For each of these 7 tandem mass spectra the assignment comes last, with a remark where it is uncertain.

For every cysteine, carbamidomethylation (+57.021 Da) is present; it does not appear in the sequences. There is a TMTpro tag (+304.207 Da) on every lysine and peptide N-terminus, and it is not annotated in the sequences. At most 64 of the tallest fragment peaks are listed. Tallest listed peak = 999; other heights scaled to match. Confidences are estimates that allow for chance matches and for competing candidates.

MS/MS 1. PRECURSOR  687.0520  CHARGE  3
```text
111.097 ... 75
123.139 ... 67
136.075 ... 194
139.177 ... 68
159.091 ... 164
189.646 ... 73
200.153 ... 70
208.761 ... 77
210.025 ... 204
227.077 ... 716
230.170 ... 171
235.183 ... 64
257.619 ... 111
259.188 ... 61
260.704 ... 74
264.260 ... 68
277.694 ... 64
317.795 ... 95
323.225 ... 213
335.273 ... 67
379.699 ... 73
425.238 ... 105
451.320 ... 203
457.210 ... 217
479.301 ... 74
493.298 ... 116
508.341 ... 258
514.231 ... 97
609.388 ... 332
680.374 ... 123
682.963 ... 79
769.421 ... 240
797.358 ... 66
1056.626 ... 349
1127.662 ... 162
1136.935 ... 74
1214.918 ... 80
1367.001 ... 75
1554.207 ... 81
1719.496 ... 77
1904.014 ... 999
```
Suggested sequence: RPIAGWAAYCTGK (99%)
Modified residues: only the fixed ones | Precursor mass error: +0.6 ppm | Cleavages seen: 7 of 12
Peak annotations: 1056.626 -> b7; 609.388 -> y3; 508.341 -> y2; 769.421 -> y4; 451.320 -> y1; 136.075 -> imm Y; 159.091 -> imm W; 1127.662 -> b8; 493.298 -> b6^2

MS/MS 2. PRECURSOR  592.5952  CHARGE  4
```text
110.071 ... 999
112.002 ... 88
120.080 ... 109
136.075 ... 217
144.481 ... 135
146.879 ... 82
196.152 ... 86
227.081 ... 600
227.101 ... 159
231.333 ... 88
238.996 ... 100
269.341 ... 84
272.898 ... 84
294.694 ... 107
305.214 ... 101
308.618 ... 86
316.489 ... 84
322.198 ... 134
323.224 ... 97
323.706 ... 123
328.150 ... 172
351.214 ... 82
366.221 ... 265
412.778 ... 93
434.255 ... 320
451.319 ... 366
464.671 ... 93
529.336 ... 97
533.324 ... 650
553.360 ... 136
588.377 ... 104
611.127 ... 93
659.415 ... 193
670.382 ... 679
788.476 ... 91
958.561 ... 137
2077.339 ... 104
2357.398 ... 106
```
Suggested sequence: EVHVPETISVAELAHK (85%) / none of these (15%)
Modified residues: only the fixed ones | Precursor mass error: +2.6 ppm | Cleavages seen: 6 of 15
Peak annotations: 110.071 -> imm H; 670.382 -> b3; 533.324 -> b2; 451.319 -> y1; 434.255 -> b1; 659.415 -> y3; 328.150 -> PET internal; 227.101 -> PE internal; 294.694 -> y2^2; 588.377 -> y2; 305.214 -> intact tag

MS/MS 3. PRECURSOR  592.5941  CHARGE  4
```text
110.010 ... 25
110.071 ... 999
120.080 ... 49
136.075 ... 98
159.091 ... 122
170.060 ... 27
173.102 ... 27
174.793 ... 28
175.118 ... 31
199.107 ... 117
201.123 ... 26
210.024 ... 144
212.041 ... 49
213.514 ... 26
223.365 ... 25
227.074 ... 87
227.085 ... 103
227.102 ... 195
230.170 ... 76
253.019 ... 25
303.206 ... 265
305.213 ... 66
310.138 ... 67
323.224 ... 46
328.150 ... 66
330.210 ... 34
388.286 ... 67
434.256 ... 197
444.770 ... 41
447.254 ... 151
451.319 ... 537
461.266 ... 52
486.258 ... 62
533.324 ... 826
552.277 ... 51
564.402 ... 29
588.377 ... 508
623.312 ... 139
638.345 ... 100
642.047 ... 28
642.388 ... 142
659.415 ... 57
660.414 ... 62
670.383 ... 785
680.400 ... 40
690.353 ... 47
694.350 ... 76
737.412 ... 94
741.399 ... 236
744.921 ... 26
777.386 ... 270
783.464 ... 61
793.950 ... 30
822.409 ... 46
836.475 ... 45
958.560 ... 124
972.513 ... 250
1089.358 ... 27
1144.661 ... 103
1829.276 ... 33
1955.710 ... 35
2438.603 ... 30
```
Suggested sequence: EVHVPETISVAELAHK (85%) / none of these (15%)
Modified residues: only the fixed ones | Precursor mass error: +0.8 ppm | Cleavages seen: 6 of 15
Peak annotations: 110.071 -> imm H; 533.324 -> b2; 670.383 -> b3; 451.319 -> y1; 588.377 -> y2; 434.256 -> b1; 227.102 -> PE internal; 642.388 -> a3; 199.107 -> PE-CO internal; 310.138 -> PET-H2O internal; 305.213 -> intact tag; 328.150 -> PET internal; 659.415 -> y3; 330.210 -> y3^2; 201.123 -> IS internal

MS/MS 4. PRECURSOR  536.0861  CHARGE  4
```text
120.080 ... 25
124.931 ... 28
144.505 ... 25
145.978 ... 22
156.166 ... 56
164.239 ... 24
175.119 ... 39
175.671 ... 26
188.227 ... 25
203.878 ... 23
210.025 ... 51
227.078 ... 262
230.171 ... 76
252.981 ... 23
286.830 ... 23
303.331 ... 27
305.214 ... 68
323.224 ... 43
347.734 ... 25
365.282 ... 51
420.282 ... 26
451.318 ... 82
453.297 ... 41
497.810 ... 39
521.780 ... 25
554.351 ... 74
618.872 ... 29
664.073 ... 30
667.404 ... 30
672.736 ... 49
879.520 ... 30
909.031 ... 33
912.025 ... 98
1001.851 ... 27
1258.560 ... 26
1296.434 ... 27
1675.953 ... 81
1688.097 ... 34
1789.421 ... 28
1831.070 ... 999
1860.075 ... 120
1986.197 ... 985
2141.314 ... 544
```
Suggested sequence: GKAELELANKR (65%) / none of these (35%)
Peak annotations: 2141.314 -> p; 554.351 -> b5^2; 305.214 -> intact tag; 453.297 -> y5^2; 497.810 -> b4^2; 175.119 -> y1; 618.872 -> b6^2

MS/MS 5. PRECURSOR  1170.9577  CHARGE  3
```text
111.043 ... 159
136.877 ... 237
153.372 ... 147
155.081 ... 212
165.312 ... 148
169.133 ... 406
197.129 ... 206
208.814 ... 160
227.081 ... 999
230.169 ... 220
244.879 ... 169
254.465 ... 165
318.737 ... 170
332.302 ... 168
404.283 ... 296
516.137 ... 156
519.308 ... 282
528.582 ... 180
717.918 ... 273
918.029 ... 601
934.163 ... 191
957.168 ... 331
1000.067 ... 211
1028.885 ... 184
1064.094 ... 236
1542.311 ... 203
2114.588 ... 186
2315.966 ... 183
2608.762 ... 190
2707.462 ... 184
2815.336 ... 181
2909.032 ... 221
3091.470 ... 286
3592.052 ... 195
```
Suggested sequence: VDGKPLSETWLYQYHPFQSPVGPVAS (60%) / none of these (40%)
Peak annotations: 918.029 -> b11^2; 404.283 -> b1; 519.308 -> b2; 717.918 -> b8^2

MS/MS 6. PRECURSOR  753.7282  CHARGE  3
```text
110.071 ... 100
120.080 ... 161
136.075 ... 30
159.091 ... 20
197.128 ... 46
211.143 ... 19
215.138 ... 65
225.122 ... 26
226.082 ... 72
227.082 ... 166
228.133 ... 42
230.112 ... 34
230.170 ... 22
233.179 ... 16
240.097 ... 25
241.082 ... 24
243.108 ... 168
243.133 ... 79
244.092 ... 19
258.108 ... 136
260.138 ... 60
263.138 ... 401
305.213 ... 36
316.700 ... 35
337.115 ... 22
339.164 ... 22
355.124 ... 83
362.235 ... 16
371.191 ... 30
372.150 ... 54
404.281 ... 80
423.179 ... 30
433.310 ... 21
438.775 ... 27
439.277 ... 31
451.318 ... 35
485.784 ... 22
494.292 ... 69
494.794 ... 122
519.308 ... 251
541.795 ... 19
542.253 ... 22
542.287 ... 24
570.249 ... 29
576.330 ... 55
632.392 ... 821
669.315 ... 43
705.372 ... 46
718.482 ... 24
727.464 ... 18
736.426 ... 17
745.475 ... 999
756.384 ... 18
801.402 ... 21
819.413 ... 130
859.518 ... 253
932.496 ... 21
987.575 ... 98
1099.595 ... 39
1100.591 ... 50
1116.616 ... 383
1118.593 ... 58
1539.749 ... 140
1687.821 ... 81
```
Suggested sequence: VDLARYERQEYHGYR (35%) / none of these (65%)
Peak annotations: 632.392 -> b3; 519.308 -> b2; 110.071 -> imm H; 404.281 -> b1; 305.213 -> intact tag; 136.075 -> imm Y

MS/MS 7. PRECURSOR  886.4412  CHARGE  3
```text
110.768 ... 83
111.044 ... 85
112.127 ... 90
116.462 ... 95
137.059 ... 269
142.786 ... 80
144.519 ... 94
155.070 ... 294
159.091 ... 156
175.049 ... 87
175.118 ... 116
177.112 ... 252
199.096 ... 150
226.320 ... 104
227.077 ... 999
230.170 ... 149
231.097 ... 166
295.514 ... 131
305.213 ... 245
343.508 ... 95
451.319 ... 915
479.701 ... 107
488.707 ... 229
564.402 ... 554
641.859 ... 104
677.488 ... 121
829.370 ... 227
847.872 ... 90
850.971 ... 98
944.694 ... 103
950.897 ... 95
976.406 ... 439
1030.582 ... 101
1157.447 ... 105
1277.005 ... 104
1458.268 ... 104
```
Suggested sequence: M(+15.99)DFDM(+15.99)IETEMQDGTIIK (90%)
Modified residues: oxidation on M1 and oxidation on M5 | Precursor mass error: +3.3 ppm | Cleavages seen: 5 of 16
Peak annotations: 451.319 -> y1; 564.402 -> y2; 976.406 -> b5; 305.213 -> intact tag; 829.370 -> b4; 677.488 -> y3

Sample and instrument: For digestion, trypsin was used. The data come from Orbitrap Exploris 480. Charge deconvolution was applied to those fragments whose charge was readable.